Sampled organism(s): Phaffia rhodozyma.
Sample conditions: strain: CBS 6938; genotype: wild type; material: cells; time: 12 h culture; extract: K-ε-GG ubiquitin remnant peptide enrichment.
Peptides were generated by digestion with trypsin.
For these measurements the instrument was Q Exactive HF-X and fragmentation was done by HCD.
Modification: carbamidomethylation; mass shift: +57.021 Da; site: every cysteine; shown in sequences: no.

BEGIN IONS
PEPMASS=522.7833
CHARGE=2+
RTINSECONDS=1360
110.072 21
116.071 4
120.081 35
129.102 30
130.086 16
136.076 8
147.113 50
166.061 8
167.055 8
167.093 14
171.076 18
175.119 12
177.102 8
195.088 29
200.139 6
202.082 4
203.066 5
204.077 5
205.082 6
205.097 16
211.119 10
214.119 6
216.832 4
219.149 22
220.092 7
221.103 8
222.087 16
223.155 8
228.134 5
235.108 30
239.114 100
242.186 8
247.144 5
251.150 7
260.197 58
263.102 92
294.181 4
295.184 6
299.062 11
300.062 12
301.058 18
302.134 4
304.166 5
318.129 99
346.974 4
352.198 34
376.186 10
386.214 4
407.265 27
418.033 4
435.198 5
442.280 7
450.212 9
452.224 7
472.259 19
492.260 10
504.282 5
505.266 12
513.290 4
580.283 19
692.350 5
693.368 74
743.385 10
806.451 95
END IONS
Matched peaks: 175.119 [y1], 452.224 [y3], 580.283 [y4], 693.368 [y5], 806.451 [y6], 472.259 [y7++], 239.114 [b2], 352.198 [b3], 435.198 [y3-NH3], 221.103 [b2-H2O], 211.119 [a2], 110.072 [immonium H], 136.076 [immonium Y]
Interpretation: THIIQYNR - 99%
Modified residues: none
Theoretical neutral mass: 1043.5512 Da
Matched intensity: 34%
Bonds covered: 6 of 7
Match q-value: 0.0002
Protein: Glycerol-3-phosphate o-acyltransferase (A0A0F7SPP9)
Neutral mass: 1043.552 Da